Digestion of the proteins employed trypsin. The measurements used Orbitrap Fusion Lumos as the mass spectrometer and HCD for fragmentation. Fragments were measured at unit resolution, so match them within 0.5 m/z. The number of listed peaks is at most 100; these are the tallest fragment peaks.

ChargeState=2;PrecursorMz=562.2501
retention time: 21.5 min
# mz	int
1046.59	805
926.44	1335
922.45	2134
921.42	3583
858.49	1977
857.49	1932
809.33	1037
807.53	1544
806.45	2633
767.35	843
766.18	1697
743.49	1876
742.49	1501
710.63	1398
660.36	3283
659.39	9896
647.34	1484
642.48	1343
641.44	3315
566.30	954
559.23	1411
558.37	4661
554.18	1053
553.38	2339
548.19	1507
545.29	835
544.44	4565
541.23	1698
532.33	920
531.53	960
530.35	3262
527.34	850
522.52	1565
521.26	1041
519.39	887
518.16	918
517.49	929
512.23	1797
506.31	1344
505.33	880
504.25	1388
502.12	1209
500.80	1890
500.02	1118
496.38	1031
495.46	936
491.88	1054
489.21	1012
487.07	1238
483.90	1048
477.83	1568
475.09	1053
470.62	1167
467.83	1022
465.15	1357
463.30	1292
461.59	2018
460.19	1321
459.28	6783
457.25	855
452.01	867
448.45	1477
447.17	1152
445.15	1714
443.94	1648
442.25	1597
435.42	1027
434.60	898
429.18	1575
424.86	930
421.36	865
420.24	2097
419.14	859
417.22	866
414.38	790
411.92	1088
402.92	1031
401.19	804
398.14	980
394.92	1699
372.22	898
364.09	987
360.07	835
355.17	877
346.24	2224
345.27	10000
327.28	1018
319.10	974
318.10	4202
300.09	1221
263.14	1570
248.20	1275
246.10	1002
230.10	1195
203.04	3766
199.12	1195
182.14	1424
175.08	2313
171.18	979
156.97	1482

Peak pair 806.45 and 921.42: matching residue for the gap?
The separation is 114.97, consistent with aspartate (D) at residue mass 115.03.

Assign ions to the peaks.
248.20 [y2 +TK] | 345.27 [y3 +P] | 459.28 [y4 +N] | 558.37 [y5 +V] | 659.39 [y6 +T] | 806.45 [y7 +M(ox)] | 921.42 [y8 +D] | 203.04 [b2 +SD] | 318.10 [b3 +D] | 465.15 [b4 +M(ox)] | 442.25 [y4-NH3] | 300.09 [b3-H2O] | 447.17 [b4-H2O] | 548.19 [b5-H2O] | 175.08 [a2] | 553.38 [precursor-H2O 2+] | 460.19 [y4 iso1] | 559.23 [y5 iso1] | 660.36 [y6 iso1] | 807.53 [y7 iso1] | 922.45 [y8 iso1]

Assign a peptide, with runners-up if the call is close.
SDDM(ox)TVNPTK [0.99]

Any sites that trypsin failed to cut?
Count: 0.

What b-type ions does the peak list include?
b2, b3 and b4.

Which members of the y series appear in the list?
y2, y3, y4, y5, y6, y7 and y8.